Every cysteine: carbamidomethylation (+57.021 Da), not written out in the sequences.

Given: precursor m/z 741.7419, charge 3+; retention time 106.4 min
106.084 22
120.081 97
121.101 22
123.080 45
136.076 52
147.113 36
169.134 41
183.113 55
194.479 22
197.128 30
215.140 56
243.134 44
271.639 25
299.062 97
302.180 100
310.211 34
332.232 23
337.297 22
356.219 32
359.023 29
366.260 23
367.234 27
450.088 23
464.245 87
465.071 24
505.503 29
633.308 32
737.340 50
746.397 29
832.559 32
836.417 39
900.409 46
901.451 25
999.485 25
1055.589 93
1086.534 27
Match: ELIITAGGENVAPVLIEDELK
Estimated probability: 0.90
Alternative assignments: none found
PTMs: none | Formula: C99H167N23O34 | Monoisotopic mass: 2222.2046 Da | Precursor error: -0.3 ppm | Intensity explained: 26% | Cleavages seen: 6 of 20 | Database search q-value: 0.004 | Source protein: Long-chain acyl-CoA synthetase 4 (U5TS58) | Organism: Phaeodactylum tricornutum | Neutral mass: 2222.204 Da | Residues the ladder does not order: E1-L2, I4-A12, P13-L15, E17-L20
Interpreted peaks:
y1: 147.11
y5: 633.31
y6: 746.40
y9: 1055.59
b2: 243.13
b3: 356.22
a2: 215.14
internal PVL: 310.21
internal VAPV: 367.23

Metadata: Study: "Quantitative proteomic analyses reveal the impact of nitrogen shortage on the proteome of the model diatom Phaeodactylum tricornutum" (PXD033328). Organism: Phaeodactylum tricornutum. Enzymatic digestion was performed using trypsin. For these measurements the instrument was Q Exactive HF and fragmentation was done by HCD.